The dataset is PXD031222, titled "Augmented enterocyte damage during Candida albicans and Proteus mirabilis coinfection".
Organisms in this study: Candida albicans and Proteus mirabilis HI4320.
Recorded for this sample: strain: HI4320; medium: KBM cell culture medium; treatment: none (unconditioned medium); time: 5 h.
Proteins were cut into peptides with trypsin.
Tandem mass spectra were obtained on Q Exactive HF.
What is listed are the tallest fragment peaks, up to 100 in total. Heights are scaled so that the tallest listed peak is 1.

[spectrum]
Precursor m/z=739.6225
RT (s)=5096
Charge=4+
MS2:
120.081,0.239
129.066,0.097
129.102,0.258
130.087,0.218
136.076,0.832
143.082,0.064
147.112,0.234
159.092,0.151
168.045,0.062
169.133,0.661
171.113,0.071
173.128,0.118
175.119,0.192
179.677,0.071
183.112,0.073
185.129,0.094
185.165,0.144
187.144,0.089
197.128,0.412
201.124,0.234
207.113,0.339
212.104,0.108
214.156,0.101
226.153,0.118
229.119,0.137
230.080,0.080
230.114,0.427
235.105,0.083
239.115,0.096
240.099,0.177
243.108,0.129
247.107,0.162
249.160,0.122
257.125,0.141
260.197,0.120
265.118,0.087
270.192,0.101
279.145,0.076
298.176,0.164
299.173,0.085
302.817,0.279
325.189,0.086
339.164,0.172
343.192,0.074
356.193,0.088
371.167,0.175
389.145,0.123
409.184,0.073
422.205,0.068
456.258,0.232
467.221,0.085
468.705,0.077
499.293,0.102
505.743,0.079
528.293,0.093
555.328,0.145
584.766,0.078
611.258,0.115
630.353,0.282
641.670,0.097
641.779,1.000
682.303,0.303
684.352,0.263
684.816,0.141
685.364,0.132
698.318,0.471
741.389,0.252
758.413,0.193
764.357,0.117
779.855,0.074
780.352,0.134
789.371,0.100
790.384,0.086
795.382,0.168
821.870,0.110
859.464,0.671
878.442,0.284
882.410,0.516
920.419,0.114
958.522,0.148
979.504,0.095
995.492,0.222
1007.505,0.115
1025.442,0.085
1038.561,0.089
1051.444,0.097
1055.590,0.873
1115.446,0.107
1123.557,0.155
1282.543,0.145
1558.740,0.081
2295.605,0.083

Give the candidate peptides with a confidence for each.
IRADVEGHEC(+57.02)DIYTQLPVTQNQQLK (99%)

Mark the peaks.
- b11²⁺, 641.779
- y9, 1055.590
- imm(Y), 136.076
- y7, 859.464
- b12²⁺, 698.318
- b8, 878.442
- y5, 630.353
- y1-H2O, 129.102
- b7, 741.389
- y1, 147.112
- b4, 456.258
- y1-NH3, 130.087
- y6, 758.413
- int QNQ, 371.167
- int PVT, 298.176
- y8, 958.522
- b5, 555.328
- b11, 1282.543
- b13²⁺+i, 780.352
- int C(+57.02)DI, 389.145
- y2, 260.197
- b9, 1007.505
- b14-NH3²⁺, 821.870
- y4-NH3, 499.293
- b2, 270.192
- y9²⁺, 528.293
- y9-NH3, 1038.561
- b13²⁺, 779.855

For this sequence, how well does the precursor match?
Computed m/z 739.6212, giving +1.8 ppm error.

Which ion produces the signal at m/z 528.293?
m/z 528.293 is y9²⁺: the last 9 residues (PVTQNQQLK), charge 2+.

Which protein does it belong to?
Spermidine/putrescine import ATP-binding protein PotA (potA, B4EYI2, Proteus mirabilis), residues 260 to 284.